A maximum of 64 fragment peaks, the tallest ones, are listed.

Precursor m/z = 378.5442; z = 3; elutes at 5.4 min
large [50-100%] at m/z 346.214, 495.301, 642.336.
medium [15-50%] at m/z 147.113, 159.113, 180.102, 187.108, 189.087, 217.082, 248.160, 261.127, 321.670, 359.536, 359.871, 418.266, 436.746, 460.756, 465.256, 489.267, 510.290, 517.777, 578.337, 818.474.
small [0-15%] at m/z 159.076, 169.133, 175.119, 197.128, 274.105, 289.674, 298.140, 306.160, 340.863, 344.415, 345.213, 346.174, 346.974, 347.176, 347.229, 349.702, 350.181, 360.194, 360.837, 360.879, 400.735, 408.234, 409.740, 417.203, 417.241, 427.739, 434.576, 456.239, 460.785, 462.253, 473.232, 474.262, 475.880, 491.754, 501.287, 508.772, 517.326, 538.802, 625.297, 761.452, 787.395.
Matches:
1) VSEGTK[+114.0429]AVTK (confidence 99%)
Modified residues: a diglycine remnant of ubiquitin on K6 | Elemental formula: C47H84N14O18 | Error: +1.7 ppm | Backbone bonds with an ion: 8 of 9 | Observed mass: 1132.611 Da | Termini: one end was not made by the enzyme | Stretches of unproven order: T5-K6
Identified fragments: 147.11 = y1 | 248.16 = y2 | 347.23 = y3 | 418.27 = y4 | 761.45 = y6 | 818.47 = y7 | 409.74 = y7++ | 474.26 = y8++ | 517.78 = y9++ | 187.11 = b2 | 787.40 = b7 | 400.74 = y7-H2O++ | 465.26 = y8-H2O++ | 508.77 = y9-H2O++ | 298.14 = b3-H2O | 159.11 = a2 | 274.11 = int(SEG)

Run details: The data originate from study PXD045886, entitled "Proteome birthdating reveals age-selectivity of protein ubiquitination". Source organism: Homo sapiens. Sample details: treatment: vehicle (DMSO). Protease for the digest: trypsin. Run on Orbitrap Fusion Lumos, fragmented with HCD.